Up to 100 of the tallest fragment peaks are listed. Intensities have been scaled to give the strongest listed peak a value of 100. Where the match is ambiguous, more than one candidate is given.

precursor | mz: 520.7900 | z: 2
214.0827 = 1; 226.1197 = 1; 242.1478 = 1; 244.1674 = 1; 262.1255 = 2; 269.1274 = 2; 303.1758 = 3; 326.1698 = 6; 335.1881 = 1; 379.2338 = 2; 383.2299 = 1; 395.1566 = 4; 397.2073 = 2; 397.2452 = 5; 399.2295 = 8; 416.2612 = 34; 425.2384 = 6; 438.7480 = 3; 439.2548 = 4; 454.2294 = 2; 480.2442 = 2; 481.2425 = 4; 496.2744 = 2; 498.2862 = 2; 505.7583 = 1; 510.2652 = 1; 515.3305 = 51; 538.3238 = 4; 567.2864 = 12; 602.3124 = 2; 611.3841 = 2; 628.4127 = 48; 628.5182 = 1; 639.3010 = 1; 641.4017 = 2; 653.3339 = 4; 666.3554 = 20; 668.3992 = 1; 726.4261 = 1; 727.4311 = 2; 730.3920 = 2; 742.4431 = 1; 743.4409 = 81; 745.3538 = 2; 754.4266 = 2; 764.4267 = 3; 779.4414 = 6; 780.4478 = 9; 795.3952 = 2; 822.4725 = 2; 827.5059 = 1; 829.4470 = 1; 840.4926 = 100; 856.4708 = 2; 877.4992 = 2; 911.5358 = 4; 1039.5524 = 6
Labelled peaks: y2 at 303.1758, y3 at 416.2612, y4 at 515.3305, y5 at 628.4127, y6 at 743.4409, y7 at 840.4926, y8 at 911.5358, y5-NH3 at 611.3841, b4-H2O at 395.1566, internal LQ at 242.1478, internal PDL at 326.1698, internal APDL at 397.2073, internal PDLV at 425.2384, internal PDLVL at 538.3238
Sequence: EAPDLVLQR
Estimated confidence: very strong, 99%
Bonds covered: 7 of 8
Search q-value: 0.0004
Organism: Homo sapiens
Order taken from the database: Q8-R9

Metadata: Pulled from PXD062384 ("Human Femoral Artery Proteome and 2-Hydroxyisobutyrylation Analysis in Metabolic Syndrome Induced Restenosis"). The origin of the sample is Homo sapiens. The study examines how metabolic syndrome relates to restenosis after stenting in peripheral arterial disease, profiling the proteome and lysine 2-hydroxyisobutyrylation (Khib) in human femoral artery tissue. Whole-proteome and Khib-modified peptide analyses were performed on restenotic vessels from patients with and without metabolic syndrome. The digesting enzyme was trypsin. The instrument used was timsTOF Pro. Charge deconvolution was applied to those fragments whose charge was readable.